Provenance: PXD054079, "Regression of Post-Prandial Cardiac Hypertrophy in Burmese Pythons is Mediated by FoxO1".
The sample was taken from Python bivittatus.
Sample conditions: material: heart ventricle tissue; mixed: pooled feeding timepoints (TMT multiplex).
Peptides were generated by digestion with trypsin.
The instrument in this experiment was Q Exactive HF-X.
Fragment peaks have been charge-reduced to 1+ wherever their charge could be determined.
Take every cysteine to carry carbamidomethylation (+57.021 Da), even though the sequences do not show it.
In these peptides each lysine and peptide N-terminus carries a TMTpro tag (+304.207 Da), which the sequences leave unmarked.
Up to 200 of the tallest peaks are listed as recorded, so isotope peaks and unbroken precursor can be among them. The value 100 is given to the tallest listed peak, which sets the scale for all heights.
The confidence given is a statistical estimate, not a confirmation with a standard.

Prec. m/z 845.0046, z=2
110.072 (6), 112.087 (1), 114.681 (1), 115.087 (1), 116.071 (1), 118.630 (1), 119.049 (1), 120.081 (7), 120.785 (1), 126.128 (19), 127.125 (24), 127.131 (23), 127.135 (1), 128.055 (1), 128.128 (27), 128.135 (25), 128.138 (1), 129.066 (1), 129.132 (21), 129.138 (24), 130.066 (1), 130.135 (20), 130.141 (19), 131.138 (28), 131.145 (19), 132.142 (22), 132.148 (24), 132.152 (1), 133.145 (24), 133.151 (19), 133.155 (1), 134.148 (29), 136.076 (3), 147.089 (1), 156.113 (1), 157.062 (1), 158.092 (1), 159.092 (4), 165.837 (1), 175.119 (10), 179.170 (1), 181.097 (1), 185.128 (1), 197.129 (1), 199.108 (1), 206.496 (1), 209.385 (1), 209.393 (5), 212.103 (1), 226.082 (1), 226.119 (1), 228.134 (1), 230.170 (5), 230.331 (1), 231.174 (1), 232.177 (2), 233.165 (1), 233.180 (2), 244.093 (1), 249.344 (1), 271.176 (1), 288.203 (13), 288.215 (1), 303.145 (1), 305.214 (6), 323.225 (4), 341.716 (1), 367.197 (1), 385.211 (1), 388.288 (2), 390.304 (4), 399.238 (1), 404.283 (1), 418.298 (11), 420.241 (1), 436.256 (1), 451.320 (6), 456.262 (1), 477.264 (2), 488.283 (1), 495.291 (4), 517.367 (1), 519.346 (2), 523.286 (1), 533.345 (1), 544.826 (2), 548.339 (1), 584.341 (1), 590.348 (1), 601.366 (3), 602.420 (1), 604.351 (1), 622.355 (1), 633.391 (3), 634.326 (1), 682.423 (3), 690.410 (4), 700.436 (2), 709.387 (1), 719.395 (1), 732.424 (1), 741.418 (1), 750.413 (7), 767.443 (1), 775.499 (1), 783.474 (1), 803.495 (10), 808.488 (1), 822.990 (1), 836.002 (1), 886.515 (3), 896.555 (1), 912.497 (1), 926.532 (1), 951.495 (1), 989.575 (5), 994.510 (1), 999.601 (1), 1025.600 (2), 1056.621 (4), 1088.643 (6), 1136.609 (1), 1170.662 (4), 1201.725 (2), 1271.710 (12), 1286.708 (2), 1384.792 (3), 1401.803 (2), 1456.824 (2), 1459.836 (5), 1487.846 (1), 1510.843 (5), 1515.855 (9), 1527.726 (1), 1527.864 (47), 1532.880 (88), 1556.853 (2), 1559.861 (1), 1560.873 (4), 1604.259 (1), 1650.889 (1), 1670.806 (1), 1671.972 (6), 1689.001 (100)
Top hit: LTNGIWVLAELR
Probability correct: 99%
Modifications: only the fixed ones; Chemical formula: C72[13C]7H130N18[15N]2O20; Error: +0.0 ppm; Bonds covered: 10 of 11; Protein match: AP-1 complex subunit beta-1-like isoform X1 (LOC103059713, A0A9F2REB3); Residues whose order the peaks leave open: A9-E10
Fragment annotation: y1 = 175.119, y2 = 288.203, y4 = 488.283, y5 = 601.366, y6 = 700.436, y7 = 886.515, y8 = 999.601, y9 = 1056.621, y10 = 1170.662, y11 = 1271.710, b1 = 418.298, b2 = 519.346, b3 = 633.391, b4 = 690.410, b5 = 803.495, b6 = 989.575, b7 = 1088.643, b8 = 1201.725, b10 = 1401.803, y1-17 = 158.092, y2-17 = 271.176, y3-18 = 399.238, y5-17 = 584.341, y6-18 = 682.423, y6-18^2 = 341.716, b10-17 = 1384.792, a1 = 390.304, a5 = 775.499, p-18^2 = 836.002, p = 1689.001, internal GIWV = 456.262, immonium R-17 = 112.087, immonium W = 159.092, cleaved tag = 305.214, tag reporter = 126.128, tag reporter = 127.125, tag reporter = 127.131, tag reporter = 127.135, tag reporter = 128.128, tag reporter = 128.135, tag reporter = 128.138, tag reporter = 129.132, tag reporter = 129.138, tag reporter = 130.135, tag reporter = 130.141, tag reporter = 131.138, tag reporter = 131.145, tag reporter = 132.142, tag reporter = 132.148, tag reporter = 132.152, tag reporter = 133.145, tag reporter = 133.151, tag reporter = 133.155, tag reporter = 134.148